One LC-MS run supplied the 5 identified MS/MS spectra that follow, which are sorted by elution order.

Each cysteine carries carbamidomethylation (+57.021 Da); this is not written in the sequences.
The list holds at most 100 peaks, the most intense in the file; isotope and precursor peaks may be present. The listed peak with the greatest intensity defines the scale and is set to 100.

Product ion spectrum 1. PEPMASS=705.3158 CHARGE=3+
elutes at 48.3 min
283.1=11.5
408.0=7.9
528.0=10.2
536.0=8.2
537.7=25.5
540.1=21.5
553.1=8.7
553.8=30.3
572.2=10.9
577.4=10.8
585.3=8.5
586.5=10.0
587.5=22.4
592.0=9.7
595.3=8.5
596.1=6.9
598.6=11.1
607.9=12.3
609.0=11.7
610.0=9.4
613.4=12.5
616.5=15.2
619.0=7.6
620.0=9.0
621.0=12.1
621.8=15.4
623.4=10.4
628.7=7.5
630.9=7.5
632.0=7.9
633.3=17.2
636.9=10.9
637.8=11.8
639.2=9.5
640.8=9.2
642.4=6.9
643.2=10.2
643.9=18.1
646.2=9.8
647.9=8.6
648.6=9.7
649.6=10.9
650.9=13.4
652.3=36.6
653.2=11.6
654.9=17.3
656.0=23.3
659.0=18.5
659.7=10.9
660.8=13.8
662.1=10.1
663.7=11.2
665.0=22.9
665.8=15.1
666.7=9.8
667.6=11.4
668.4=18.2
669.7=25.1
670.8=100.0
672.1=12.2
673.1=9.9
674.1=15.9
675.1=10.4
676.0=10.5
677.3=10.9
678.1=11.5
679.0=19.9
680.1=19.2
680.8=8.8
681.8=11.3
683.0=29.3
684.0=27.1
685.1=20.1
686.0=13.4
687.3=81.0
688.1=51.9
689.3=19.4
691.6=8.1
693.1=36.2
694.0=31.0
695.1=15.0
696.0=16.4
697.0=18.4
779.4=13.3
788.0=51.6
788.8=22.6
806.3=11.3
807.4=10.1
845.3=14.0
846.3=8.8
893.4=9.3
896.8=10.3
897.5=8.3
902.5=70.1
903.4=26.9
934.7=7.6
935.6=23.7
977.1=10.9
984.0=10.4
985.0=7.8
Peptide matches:
* FYNDPEEDKGLQTSEDAR: confident, 99%
Mods: none | Mass error: +0.9 ppm | Explained intensity: 13% | Backbone bonds with an ion: 7 of 17 | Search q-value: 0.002
Interpreted peaks:
408.0 → b3-NH3
540.1 → b4
553.1 → y10^2+
654.9 → b11^2+
788.0 → y14^2+
806.3 → y7
845.3 → y15^2+
902.5 → y16^2+
934.7 → b16^2+
984.0 → y17^2+

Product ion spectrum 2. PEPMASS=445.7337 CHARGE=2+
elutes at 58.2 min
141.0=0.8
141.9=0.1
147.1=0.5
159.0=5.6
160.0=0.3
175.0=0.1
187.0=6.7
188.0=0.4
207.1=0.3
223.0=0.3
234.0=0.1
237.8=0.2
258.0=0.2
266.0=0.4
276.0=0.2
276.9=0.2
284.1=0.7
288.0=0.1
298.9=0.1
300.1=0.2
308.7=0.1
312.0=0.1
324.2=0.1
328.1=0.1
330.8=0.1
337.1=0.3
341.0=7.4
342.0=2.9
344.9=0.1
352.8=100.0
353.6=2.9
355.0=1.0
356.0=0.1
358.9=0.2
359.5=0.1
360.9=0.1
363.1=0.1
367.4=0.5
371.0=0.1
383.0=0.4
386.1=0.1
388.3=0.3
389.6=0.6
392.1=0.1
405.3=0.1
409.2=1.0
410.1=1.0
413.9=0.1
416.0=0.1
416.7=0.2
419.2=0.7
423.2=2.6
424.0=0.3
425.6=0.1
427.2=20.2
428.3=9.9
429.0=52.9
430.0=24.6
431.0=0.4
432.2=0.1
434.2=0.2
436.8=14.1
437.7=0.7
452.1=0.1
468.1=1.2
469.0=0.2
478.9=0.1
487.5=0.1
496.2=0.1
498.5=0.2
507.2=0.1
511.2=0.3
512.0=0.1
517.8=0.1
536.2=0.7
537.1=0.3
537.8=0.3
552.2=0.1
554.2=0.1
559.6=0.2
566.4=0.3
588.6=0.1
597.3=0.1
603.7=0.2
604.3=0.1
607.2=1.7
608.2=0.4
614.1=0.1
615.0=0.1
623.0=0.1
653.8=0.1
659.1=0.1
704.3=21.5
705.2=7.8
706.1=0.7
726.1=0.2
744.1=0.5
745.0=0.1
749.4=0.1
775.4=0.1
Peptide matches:
* DAPALFEK: fairly confident, 90%
Mods: none | Mass error: -1.9 ppm | Explained intensity: 52% | Backbone bonds with an ion: 2 of 7 | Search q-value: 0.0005
Interpreted peaks:
159.0 → a2
187.0 → b2
352.8 → y6^2+
423.2 → y3
436.8 → precursor-H2O^2+
704.3 → y6
705.2 → y6 isotope

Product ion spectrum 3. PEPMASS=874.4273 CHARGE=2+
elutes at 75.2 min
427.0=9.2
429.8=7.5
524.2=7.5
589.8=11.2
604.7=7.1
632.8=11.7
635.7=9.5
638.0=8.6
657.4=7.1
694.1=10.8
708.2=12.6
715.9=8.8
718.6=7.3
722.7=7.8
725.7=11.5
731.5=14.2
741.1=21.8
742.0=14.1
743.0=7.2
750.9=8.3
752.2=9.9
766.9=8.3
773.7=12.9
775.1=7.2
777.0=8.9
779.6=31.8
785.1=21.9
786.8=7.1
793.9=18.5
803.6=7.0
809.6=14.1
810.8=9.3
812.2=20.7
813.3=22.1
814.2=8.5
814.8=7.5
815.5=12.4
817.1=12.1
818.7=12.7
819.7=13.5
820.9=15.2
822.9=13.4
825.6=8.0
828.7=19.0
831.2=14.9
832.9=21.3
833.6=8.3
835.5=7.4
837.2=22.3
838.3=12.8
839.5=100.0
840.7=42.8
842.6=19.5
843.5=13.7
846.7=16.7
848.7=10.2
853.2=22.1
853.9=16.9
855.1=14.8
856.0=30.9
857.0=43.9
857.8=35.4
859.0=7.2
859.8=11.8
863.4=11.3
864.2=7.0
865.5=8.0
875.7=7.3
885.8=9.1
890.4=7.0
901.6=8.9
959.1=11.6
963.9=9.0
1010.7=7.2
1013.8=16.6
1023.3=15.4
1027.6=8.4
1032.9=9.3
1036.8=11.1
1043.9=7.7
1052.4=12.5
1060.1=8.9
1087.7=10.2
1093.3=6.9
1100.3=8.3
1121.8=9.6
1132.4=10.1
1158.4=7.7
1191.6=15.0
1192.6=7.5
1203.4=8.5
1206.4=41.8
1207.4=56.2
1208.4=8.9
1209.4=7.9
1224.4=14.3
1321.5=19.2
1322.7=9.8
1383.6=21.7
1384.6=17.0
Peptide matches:
* ALELDPSNAEALEGYR: fairly confident, 90%
Mods: none | Mass error: -1.4 ppm | Explained intensity: 16% | Backbone bonds with an ion: 4 of 15 | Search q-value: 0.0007 | Source protein: Stress-induced-phosphoprotein 1 (PIBRA_LOCUS544, A0A9P0WVL7)
Interpreted peaks:
427.0 → b4
708.2 → y6 or b7-H2O
837.2 → y7
838.3 → y7 isotope
865.5 → precursor-H2O^2+
890.4 → y8-H2O
1023.3 → b10-NH3
1093.3 → b11-H2O
1206.4 → y11
1207.4 → b12-NH3
1208.4 → b12-NH3 isotope
1224.4 → b12
1321.5 → y12

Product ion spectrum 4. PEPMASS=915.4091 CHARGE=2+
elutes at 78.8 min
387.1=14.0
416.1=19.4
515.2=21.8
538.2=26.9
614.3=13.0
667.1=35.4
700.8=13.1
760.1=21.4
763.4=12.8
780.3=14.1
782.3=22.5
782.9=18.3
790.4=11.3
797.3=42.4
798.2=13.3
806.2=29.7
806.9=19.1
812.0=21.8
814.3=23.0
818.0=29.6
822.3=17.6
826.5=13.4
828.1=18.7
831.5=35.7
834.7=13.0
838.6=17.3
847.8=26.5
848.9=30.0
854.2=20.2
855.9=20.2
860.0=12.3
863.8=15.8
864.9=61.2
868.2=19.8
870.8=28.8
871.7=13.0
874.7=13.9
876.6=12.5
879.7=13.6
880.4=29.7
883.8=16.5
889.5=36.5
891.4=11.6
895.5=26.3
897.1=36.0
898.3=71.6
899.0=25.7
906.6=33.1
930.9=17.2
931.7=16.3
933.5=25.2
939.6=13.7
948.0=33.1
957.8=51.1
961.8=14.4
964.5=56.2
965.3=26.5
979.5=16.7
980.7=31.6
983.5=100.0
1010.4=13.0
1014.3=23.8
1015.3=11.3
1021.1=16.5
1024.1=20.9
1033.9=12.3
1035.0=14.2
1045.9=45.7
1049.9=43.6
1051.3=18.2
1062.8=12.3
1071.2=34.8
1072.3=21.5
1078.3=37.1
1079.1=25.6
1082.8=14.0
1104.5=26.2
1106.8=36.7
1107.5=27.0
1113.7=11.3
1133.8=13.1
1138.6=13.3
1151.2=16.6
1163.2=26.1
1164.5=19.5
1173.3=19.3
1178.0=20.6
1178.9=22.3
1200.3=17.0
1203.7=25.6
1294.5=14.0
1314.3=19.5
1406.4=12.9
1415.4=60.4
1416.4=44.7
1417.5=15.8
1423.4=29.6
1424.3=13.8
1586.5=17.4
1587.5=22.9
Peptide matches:
* SDLVTNECLMEMYPK: fairly confident, 90%
Mods: only the fixed ones | Mass error: -0.5 ppm | Explained intensity: 19% | Backbone bonds with an ion: 9 of 14 | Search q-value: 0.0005
Interpreted peaks:
387.1 → a4
538.2 → y4
667.1 → y5
814.3 → y13^2+
906.6 → precursor-H2O^2+
1014.3 → b9-H2O
1015.3 → b9-H2O isotope
1071.2 → y8
1072.3 → y8 isotope
1163.2 → b10
1200.3 → y9
1314.3 → y10
1406.4 → b12-NH3
1415.4 → y11
1416.4 → y11 isotope
1423.4 → b12
1424.3 → b12 isotope
1586.5 → b13

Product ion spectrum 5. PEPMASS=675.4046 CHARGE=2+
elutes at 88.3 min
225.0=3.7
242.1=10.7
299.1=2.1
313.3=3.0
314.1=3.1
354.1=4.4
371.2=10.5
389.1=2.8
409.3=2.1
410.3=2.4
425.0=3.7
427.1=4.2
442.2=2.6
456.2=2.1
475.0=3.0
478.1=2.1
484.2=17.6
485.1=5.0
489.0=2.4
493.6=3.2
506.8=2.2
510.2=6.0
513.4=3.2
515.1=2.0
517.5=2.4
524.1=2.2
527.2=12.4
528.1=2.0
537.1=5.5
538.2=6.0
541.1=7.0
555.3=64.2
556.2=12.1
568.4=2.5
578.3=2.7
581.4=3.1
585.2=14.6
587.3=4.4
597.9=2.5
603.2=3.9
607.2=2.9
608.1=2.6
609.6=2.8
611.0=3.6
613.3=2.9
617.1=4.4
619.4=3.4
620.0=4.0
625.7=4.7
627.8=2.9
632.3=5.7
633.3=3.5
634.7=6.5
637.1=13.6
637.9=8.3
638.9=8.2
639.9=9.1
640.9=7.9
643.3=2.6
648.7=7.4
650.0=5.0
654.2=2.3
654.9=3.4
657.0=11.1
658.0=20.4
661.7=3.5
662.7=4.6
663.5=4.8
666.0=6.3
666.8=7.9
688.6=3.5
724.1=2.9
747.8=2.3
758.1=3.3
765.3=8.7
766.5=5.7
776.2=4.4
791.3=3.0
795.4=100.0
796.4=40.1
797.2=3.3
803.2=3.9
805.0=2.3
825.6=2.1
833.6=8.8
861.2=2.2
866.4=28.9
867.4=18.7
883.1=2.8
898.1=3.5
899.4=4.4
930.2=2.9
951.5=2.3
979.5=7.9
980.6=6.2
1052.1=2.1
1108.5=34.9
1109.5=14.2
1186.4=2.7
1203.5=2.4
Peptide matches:
* LQELAPIPDLLK: confident, 99%
Mods: none | Mass error: -1.4 ppm | Explained intensity: 56% | Backbone bonds with an ion: 6 of 11 | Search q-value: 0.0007
Interpreted peaks:
225.0 → b2-NH3
242.1 → b2
354.1 → b3-NH3
371.2 → b3
456.2 → a4
484.2 → b4
485.1 → b4 isotope
527.2 → a5
538.2 → b5-NH3
555.3 → b5
556.2 → b5 isotope
585.2 → y5
765.3 → b7
795.4 → y7
796.4 → y7 isotope
866.4 → y8
867.4 → y8 isotope
979.5 → y9
980.6 → y9 isotope
1108.5 → y10
1109.5 → y10 isotope
1203.5 → b11

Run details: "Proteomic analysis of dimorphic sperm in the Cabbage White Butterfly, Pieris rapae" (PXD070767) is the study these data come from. The origin of the sample is Pieris rapae rapae. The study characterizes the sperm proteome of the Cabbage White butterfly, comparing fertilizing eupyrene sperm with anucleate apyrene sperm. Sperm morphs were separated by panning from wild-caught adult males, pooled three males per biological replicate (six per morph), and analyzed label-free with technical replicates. Experimental condition: health: wild-caught adult male. Protease used: trypsin. Precursors were fragmented using CID; instrument: Orbitrap Fusion Lumos. Fragments were measured at unit resolution, so match them within 0.5 m/z.